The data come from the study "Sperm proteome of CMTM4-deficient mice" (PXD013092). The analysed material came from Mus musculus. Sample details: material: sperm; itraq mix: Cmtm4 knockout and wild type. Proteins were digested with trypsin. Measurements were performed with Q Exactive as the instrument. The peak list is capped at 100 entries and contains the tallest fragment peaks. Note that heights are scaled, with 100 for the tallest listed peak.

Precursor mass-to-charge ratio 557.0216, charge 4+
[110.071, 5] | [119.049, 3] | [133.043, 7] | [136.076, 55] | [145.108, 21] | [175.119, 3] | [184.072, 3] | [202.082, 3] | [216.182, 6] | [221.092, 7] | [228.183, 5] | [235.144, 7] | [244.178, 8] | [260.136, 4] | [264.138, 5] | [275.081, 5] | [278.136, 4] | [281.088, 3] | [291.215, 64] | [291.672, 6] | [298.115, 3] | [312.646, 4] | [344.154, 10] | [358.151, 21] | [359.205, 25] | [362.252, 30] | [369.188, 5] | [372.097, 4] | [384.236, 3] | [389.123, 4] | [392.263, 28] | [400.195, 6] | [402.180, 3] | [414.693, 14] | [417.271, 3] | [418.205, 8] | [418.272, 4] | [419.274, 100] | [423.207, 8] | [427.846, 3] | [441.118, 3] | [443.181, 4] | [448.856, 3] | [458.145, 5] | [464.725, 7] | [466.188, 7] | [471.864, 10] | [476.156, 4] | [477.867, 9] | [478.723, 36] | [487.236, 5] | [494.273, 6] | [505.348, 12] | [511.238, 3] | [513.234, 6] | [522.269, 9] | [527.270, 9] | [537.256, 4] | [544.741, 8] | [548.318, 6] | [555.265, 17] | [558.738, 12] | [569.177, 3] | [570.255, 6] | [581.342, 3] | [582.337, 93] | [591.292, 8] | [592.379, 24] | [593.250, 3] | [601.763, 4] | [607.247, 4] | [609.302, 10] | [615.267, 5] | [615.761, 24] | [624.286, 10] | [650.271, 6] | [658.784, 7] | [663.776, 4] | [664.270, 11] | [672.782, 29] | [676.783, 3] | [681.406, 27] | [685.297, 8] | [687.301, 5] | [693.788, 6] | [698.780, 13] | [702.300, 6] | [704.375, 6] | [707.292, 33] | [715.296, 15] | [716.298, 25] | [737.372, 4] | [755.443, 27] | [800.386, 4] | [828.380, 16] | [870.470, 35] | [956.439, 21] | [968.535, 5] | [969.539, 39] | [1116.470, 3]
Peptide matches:
- [iTRAQ4plex]-DGTHC[Carbamidomethyl]LQC[Carbamidomethyl]NNSLVYGAK[iTRAQ4plex] (secure)
Molecular formula: C87[13C]6H149N27[15N]2O30S2
Monoisotopic mass: 2224.0609 Da
Mass error: -1.6 ppm
Share of listed intensity explained: 61%
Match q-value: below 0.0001
Protein: Zona pellucida-binding protein 1 (Zpbp, Q62522)
Species: Mus musculus
Peak identities:
y1 291.215
y2 362.252
y3 419.274
y4 582.337
y4 2+ 291.672
y5 681.406
b1 260.136
b3 418.205
b4 555.265
b4 2+ 278.136
b5 715.296
b5 2+ 358.151
b6 828.380
b6 2+ 414.693
b7 956.439
b7 2+ 478.723
b8 1116.470
b8 2+ 558.738
b9 2+ 615.761
b10 2+ 672.782
b11 2+ 716.298
b3-H2O 400.195
b4-H2O 537.256
b9-NH3 2+ 607.247
b10-H2O 2+ 663.776
b10-NH3 2+ 664.270
b11-H2O 2+ 707.292
a4 527.270
a5 687.301
a6 800.386
NS-H2O internal 184.072
NS internal 202.082
YG internal 221.092
C[Carbamidomethyl]N internal 275.081
C[Carbamidomethyl]NN internal 389.123
C[Carbamidomethyl]LQ internal 402.180
C[Carbamidomethyl]NNS internal 476.156
imm H 110.071
imm C(cam) 133.043
imm Y 136.076
tag ion 145.108